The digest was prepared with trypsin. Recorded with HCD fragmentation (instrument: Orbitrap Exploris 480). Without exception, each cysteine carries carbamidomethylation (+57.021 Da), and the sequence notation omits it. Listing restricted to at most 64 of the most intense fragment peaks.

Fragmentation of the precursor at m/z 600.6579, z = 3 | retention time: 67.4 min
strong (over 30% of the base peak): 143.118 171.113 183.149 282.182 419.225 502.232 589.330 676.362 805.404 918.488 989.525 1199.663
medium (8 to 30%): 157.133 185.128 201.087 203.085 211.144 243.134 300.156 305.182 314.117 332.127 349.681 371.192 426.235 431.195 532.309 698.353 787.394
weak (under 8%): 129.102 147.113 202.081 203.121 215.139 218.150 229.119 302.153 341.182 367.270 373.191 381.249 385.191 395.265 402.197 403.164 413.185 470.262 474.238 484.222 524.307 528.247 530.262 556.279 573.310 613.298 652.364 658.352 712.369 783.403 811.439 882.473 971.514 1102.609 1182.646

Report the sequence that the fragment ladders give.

Taking the precursor at m/z 600.6579 with its charge of 3+, we get a neutral mass of 1798.952 Da.

Take water plus a proton (19.018) as the start and read the y series from the C-terminus:
y1 147.113: +128.095 = K
y2 218.150: +71.037 = A
y3 305.182: +87.032 = S
y4 419.225: +114.043 = N
y5 532.309: +113.084 = L/I
y6 589.330: +57.021 = G
y7 676.362: +87.032 = S
y8 805.404: +129.042 = E
y9 918.488: +113.084 = L/I
y10 989.525: +71.037 = A
y11 1102.609: +113.084 = L/I
y12 1199.663: +97.054 = P
From the end of the y ladder to the whole peptide (MH+): 600.30 = residues left unassigned

b series from the N-terminal end, starting value H+ (1.007):
b2 171.113: +170.106 = maybe A + V, or G + L/I; order not shown
b3 300.156: +129.043 = E
b4 371.192: +71.036 = A
b5 502.232: +131.040 = M
b7 698.353: +196.121 = maybe P + V; order not shown
b8 811.439: +113.086 = L/I
b9 882.473: +71.034 = A

b 502.232 plus y 1199.663 differs from the neutral mass plus two protons by 99.07 = V

Together the steps give <gap 170.106>EAMVPLALESGLNSAK, with each open stretch written as its mass. L is written for L/I.

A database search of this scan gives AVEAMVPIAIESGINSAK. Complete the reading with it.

- AV: calculated 170.106, observed 170.106
The whole peptide comes to 1798.950 Da, against 1798.952 measured.

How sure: near certain, 99%
Peak assignments: {"129.102": "y1-H2O", "143.118": "a2", "147.113": "y1", "157.133": "IA-CO internal", "171.113": "b2", "183.149": "PI-CO internal", "185.128": "IA internal", "201.087": "EA internal", "202.081": "NS internal", "203.085": "AM internal", "211.144": "PI internal", "215.139": "IE-CO internal", "218.150": "y2", "229.119": "VE internal", "243.134": "IE internal", "282.182": "PIA internal", "300.156": "b3", "302.153": "AMV internal", "305.182": "y3", "314.117": "EAM-H2O internal", "332.127": "EAM internal", "371.192": "b4", "381.249": "VPIA internal", "395.265": "PIAI internal", "402.197": "y4-NH3", "419.225": "y4", "431.195": "VEAM internal", "474.238": "a5", "484.222": "b5-H2O", "502.232": "b5", "524.307": "PIAIE internal", "532.309": "y5", "589.330": "y6", "658.352": "y7-H2O", "676.362": "y7", "698.353": "b7", "787.394": "y8-H2O", "805.404": "y8", "811.439": "b8", "882.473": "b9", "918.488": "y9", "971.514": "y10-H2O", "989.525": "y10", "1102.609": "y11", "1182.646": "y12-NH3", "1199.663": "y12"}